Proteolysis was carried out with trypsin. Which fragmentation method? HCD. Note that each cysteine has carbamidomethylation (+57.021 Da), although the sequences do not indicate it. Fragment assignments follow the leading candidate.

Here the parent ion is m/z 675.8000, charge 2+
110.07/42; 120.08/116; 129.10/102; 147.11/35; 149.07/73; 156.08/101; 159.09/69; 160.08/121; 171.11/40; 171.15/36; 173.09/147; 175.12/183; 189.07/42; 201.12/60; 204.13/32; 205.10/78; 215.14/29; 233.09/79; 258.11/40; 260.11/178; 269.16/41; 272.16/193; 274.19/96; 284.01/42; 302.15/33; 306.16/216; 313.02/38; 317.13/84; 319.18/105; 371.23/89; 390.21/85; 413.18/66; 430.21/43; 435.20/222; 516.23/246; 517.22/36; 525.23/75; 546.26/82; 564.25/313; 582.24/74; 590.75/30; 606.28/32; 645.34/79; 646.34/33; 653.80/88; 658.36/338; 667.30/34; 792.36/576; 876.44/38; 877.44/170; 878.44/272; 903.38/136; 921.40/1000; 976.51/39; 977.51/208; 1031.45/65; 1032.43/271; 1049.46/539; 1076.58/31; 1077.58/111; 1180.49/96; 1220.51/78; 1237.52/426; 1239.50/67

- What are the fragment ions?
  y1 175.12
y2 306.16
y3 435.20
y4 564.25
y6 792.36
y7 921.40
y8 1049.46
y8 2+ 525.23
y9 1180.49
y9 2+ 590.75
y10 1237.52
b2 171.11
b3 302.15
b4 430.21
y7-H2O 903.38
y8-NH3 1032.43
y8-H2O 2+ 516.23
y9-NH3 2+ 582.24
b4-NH3 413.18
p-NH3 2+ 667.30
int GM 189.07
int QE 258.11
int MQ 260.11
int GMQ 317.13

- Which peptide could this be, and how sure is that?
  LGMQEDLEEMR, probability 90%

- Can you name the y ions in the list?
  y1, y2, y3, y4, y6, y7, y8, y9 and y10.

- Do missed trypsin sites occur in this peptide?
  None present.

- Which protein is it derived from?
  Protein SPT2 homolog (SPTY2D1, Q68D10), residues 658 to 668.